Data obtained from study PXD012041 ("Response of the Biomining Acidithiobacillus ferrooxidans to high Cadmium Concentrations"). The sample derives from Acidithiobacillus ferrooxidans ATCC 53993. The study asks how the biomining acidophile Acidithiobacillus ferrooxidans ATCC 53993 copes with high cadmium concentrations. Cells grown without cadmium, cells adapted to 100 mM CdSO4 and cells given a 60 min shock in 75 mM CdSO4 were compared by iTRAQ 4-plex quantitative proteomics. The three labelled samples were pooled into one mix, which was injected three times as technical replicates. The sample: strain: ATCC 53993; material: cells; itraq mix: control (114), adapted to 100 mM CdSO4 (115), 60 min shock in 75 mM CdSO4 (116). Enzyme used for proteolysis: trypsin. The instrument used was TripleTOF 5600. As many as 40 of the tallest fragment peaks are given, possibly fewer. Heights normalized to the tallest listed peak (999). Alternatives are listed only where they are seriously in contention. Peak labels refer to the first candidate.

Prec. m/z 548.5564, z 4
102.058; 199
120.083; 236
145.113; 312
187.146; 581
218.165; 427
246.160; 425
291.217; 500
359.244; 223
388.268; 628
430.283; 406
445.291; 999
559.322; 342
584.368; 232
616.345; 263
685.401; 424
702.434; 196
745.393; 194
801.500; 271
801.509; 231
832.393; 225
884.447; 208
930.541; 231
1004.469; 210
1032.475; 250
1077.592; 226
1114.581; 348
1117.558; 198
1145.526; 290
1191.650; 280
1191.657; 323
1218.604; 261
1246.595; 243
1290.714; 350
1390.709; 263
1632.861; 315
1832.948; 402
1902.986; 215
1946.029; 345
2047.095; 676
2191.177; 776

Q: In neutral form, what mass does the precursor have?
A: 2190.196 Da [(m/z − 1.00728) × 4].

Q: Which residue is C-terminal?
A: Lysine (K).

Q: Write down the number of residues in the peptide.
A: 17 residues.

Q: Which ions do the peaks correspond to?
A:
y1: 291.217
y2: 388.268
y3: 445.291
y5: 702.434
y6: 801.509
y7: 930.541
y9: 1191.657
y10: 1290.714
y15: 1832.948
y16: 1946.029
b1: 246.160
b2: 359.244
b3: 430.283
b4: 559.322
b5: 616.345
b6: 745.393
b9: 1114.581
b11: 1390.709
y4-NH3: 584.368
y5-NH3: 685.401
b7-NH3: 884.447
a1: 218.165
immonium F: 120.083

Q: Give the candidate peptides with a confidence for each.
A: (+144.10)-TLAEGERVNFEVTRGPK(+144.10)
Conf.: very high, 99%

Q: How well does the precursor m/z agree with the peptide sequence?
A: The m/z calculates to 548.5573, so the error is -1.6 ppm.

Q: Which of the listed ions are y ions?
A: y1, y2, y3, y5, y6, y7, y9, y10, y15 and y16.

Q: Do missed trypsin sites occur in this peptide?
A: The enzyme failed to cut after R7 and R14, giving a count of 2.

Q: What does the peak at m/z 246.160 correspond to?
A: m/z 246.160: b1, the first residue (T), charge 1+.